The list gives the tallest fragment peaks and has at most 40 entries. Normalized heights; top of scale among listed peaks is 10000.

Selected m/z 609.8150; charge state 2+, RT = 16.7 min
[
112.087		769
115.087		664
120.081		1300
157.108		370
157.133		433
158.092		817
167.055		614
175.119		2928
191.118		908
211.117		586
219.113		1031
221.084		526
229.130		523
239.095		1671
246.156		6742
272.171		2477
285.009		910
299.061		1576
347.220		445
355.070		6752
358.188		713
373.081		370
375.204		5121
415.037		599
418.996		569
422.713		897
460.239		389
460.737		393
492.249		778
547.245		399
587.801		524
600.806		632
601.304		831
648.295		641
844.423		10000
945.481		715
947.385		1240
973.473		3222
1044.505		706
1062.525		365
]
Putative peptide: FARPVTGDEAR - almost certain, 99%
Mods: none; Error: +0.1 ppm; Explained intensity: 66%; Bonds covered: 6 of 10; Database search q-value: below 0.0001; From protein: Aspartate-semialdehyde dehydrogenase (asd, Q0RT25); Residues the ladder does not order: F1-A2, R3-V5, G7-D8
Assignments: 112.09 [imm(R-NH3)], 120.08 [imm(F)], 157.11 [y_1-H2O], 158.09 [y_1-NH3], 175.12 [y_1], 191.12 [a_2], 219.11 [b_2], 229.13 [y_2-NH3], 246.16 [y_2], 347.22 [a_3], 358.19 [b_3-NH3], 375.20 [y_3], 422.71 [b_8++], 492.25 [y_9-NH3++], 547.25 [y_5], 600.81 [p-H2O++], 601.30 [p-NH3++], 648.30 [y_6], 844.42 [b_8], 945.48 [a_9], 973.47 [b_9], 1044.51 [b_10]

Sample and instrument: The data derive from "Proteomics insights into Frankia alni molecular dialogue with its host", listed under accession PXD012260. Sample from Frankia alni ACN14a. Experimental condition: strain: ACN14a. The enzyme used for digestion was trypsin. The instrument in this experiment was Q Exactive.